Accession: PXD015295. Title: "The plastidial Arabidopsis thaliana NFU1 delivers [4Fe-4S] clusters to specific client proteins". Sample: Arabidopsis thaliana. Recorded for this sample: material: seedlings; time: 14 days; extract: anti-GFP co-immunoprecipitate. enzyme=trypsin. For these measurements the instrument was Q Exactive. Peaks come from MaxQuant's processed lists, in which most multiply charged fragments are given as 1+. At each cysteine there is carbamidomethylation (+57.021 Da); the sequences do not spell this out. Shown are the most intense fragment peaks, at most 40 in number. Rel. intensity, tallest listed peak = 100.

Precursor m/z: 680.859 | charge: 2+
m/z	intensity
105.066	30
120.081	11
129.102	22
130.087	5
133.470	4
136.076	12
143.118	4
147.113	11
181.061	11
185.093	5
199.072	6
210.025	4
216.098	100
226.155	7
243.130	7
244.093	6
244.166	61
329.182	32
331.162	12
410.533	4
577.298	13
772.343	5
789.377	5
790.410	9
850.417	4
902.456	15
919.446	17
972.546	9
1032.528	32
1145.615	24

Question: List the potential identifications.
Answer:
1. SQLLENVFADPK	0.99

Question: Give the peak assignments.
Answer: {"immonium F": 120.081, "y1-H2O": 129.102, "y1-NH3": 130.087, "y1": 147.113, "b2-NH3": 199.072, "b2": 216.098, "y2-H2O": 226.155, "int. EN": 244.093, "y2": 244.166, "b3": 329.182, "y5": 577.298, "y7": 790.410, "y8": 919.446, "y9": 1032.528, "y10": 1145.615}

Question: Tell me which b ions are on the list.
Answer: b2 and b3.

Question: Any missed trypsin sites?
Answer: Missed sites: 0.